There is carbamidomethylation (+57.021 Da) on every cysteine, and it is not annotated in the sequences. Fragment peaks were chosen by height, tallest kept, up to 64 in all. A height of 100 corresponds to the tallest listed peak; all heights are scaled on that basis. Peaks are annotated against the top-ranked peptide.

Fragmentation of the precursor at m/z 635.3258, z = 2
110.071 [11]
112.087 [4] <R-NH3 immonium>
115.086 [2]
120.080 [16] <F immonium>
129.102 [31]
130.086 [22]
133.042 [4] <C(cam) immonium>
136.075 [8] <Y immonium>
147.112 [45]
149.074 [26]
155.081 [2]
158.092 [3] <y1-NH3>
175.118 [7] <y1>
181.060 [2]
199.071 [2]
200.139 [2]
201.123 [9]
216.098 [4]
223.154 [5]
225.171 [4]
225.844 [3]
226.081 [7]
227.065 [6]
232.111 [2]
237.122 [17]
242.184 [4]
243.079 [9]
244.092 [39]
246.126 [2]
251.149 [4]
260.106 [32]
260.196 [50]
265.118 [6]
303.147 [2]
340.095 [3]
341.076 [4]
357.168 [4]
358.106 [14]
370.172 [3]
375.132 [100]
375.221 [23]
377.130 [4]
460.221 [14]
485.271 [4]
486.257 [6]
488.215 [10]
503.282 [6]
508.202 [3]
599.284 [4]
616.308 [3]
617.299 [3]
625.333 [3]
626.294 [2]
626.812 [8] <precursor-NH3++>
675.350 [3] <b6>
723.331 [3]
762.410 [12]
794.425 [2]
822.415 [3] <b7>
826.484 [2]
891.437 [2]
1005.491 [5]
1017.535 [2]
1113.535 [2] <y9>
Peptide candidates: {"RLNGYAFCIR": "90%"}
Elemental formula: C56H88N18O14S
Monoisotopic mass: 1268.6448 Da
Precursor error: -6.1 ppm
Explained intensity: 9%
Organism: Homo sapiens
Order not fixed by the main ion series: L2-A6, C8-I9

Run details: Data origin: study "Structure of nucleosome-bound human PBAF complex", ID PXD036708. The biological material was derived from Homo sapiens. Structural study of the recombinant 13-subunit human PBAF chromatin remodeling complex bound to an in vitro acetylated nucleosome in the ADP-BeF3 state. Cross-linking mass spectrometry of the PBAF-nucleosome complex supported cryo-EM model building; the three runs are repeat injections of one cross-linked sample. Sample details: strain: Expi293F; material: purified recombinant PBAF complex bound to acetylated nucleosome; treatment: DSS cross-linking with ADP-BeF3. The peptides come from proteins digested with trypsin. Tandem mass spectra were obtained on Q Exactive by means of HCD fragmentation.